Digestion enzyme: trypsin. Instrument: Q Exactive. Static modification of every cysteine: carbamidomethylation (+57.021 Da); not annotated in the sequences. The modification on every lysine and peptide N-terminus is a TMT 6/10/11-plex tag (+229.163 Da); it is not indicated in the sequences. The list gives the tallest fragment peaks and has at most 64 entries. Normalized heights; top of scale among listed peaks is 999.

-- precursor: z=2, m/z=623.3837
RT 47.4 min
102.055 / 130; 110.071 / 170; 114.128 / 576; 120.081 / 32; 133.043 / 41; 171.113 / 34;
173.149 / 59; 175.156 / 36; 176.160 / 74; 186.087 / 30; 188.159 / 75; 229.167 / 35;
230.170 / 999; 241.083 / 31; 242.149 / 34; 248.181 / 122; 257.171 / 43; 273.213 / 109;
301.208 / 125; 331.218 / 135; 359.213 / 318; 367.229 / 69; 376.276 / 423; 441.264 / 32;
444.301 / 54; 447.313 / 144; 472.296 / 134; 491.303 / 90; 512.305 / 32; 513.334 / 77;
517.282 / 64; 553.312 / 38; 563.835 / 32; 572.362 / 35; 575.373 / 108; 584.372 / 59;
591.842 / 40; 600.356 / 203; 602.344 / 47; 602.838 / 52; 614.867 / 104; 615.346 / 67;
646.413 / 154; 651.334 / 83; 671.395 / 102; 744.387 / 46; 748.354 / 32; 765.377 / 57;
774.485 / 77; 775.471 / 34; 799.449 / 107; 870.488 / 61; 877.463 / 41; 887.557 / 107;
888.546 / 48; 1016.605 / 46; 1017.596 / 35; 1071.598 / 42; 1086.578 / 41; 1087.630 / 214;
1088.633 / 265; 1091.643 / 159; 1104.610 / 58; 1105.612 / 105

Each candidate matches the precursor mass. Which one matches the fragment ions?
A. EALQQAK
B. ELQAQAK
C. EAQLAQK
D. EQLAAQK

Option B, ELQAQAK. b and y ions matched to peaks: 8 for A, 11 for B, 6 for C and 8 for D.

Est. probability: 99%
Assigned peaks:
y1	376.28
y2	447.31
y3	575.37
y4	646.41
y6	887.56
b1	359.21
b2	472.30
b3	600.36
b4	671.40
b5	799.45
b6	870.49
a1	331.22
a2	444.30
a3	572.36
precursor-NH3^2	614.87
E immonium	102.06
intact tag	230.17